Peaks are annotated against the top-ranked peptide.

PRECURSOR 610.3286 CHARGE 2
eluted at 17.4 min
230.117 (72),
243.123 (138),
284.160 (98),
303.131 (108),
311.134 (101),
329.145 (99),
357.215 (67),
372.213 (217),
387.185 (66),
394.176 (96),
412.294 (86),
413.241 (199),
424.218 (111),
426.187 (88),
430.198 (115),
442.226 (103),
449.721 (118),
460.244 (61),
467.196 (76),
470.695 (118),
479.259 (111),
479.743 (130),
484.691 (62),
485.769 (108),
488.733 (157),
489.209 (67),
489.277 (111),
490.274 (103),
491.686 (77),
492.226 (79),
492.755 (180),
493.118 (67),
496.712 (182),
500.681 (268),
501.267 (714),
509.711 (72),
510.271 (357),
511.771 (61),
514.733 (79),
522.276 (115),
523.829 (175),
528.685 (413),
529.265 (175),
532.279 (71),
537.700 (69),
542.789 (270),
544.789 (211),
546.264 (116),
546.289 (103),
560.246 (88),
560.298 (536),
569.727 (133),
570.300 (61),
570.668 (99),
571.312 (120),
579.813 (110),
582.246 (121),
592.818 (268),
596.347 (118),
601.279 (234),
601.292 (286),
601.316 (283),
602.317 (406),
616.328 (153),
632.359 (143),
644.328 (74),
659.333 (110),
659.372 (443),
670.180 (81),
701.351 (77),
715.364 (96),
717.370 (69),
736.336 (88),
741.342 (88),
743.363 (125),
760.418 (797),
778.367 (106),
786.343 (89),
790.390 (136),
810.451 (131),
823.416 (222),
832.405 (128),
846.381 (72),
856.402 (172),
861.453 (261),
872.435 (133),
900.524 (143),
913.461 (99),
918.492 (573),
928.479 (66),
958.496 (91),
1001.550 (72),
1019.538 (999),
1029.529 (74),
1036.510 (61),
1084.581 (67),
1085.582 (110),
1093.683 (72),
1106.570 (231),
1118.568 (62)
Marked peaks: 284.160 b_3-18, 357.215 y_3-17, 387.185 int(TVAD), 442.226 b_5-18, 460.244 b_5, 501.267 y_10-18^2, 510.271 y_10^2, 544.789 y_11-18^2, 560.298 y_5, 601.316 precursor-18^2, 659.372 y_6, 760.418 y_7, 861.453 y_8, 918.492 y_9, 1019.538 y_10, 1106.570 y_11
Putative IDs: {"LSTGTTVADVQK": 0.99}
Mods: none
Formula: C51H90N14O20
Explained intensity: 36%
Measured neutral mass: 1218.643 Da
Stretches of unproven order: A8-K12

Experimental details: Sample species: Sus scrofa domesticus. Proteins were digested with trypsin. Data were collected on timsTOF Pro.